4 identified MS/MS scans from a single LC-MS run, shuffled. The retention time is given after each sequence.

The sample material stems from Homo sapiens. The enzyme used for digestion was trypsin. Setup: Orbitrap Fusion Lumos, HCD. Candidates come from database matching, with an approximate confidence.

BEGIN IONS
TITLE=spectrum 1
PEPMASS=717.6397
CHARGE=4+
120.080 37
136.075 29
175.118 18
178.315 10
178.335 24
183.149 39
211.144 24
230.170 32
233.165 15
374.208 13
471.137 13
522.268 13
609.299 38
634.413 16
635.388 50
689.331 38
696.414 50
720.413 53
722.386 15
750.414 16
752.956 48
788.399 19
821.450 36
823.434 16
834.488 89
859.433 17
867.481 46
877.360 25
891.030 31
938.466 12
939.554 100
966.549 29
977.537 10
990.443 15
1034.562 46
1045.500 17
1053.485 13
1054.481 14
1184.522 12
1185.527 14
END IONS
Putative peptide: LFQEDDEIPLYLK(tmt)GGVADALLYR
Assignment confidence: confident
Runners-up: none close
Assignments:
  175.118 y1+
  635.388 y5+
  750.414 y6+
  821.450 y7+
  977.537 y9+
  1034.562 y10+
  696.414 y11++
  752.956 y12++
  834.488 y13++
  891.030 y14++
  939.554 y15++
  877.360 b7+
  990.443 b8+
  233.165 a2+
  183.149 internal IP-CO
  211.144 internal IP
  374.208 internal PLY
  634.413 internal YLK(tmt)
  120.080 F immonium
  136.075 Y immonium
  230.170 tag ion
tR = 98.9 min

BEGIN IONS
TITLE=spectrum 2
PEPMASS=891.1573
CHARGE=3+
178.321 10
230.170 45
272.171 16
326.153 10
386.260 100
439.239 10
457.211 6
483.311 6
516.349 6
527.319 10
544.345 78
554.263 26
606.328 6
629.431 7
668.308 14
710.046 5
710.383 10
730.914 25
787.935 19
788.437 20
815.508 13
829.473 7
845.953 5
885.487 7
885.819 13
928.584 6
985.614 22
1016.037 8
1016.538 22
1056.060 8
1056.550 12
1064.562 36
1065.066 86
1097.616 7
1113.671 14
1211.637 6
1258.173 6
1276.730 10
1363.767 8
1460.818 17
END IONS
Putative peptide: WK(tmt)PPMIDNPSYQGIWK(tmt)PR
Assignment confidence: confident
Runners-up: none close
Assignments:
  272.171 y2+
  629.431 y3+
  815.508 y4+
  928.584 y5+
  985.614 y6+
  1113.671 y7+
  1276.730 y8+
  1363.767 y9+
  1460.818 y10+
  730.914 y10++
  787.935 y11++
  1016.037 y15++
  1064.562 y16++
  710.046 y16+++
  544.345 b2+
  1211.637 b8+
  606.328 b8++
  1056.060 y16-NH3++
  527.319 b2-NH3+
  516.349 a2+
  885.487 prec-NH3+++
  326.153 internal PPM
  439.239 internal PPMI
  457.211 internal PMID
  554.263 internal PPMID
  668.308 internal PPMIDN
  230.170 tag ion
  710.383 y16+++ M+1
  788.437 y11++ M+1
  885.819 prec-NH3+++ M+1
  1065.066 y16++ M+1
tR = 64.2 min

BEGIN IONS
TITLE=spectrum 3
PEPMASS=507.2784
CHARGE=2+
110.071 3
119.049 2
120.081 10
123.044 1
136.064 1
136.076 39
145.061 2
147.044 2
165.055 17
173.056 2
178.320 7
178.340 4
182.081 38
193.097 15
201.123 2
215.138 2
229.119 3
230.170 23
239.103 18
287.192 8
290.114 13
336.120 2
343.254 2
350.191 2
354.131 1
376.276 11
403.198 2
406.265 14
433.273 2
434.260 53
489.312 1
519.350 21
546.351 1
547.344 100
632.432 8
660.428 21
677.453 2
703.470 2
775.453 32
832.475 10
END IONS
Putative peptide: (tmt)-GFLIDGY
Assignment confidence: confident
Runners-up: none close
Assignments:
  182.081 y1+
  239.103 y2+
  354.131 y3+
  287.192 b1+
  434.260 b2+
  547.344 b3+
  660.428 b4+
  775.453 b5+
  832.475 b6+
  336.120 y3-H2O+
  406.265 a2+
  519.350 a3+
  632.432 a4+
  145.061 internal DG-CO
  173.056 internal DG
  201.123 internal ID-CO
  229.119 internal ID
  120.081 F immonium
  136.076 Y immonium
  230.170 tag ion
tR = 81.4 min

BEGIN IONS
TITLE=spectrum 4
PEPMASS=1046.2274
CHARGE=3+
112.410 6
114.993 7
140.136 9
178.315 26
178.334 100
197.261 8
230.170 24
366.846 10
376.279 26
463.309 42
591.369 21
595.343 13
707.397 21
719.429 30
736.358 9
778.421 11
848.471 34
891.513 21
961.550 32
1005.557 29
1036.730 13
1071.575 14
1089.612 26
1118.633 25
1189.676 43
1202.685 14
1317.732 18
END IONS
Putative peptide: YAK(tmt)DALNLAQMQEQTLQLEQQSK(tmt)
Assignment confidence: confident
Runners-up: none close
Assignments:
  376.279 y1+
  463.309 y2+
  591.369 y3+
  719.429 y4+
  848.471 y5+
  961.550 y6+
  1089.612 y7+
  1202.685 y8+
  707.397 b4+
  778.421 b5+
  891.513 b6+
  1005.557 b7+
  1118.633 b8+
  1189.676 b9+
  595.343 b9++
  1317.732 b10+
  230.170 tag ion
tR = 71.6 min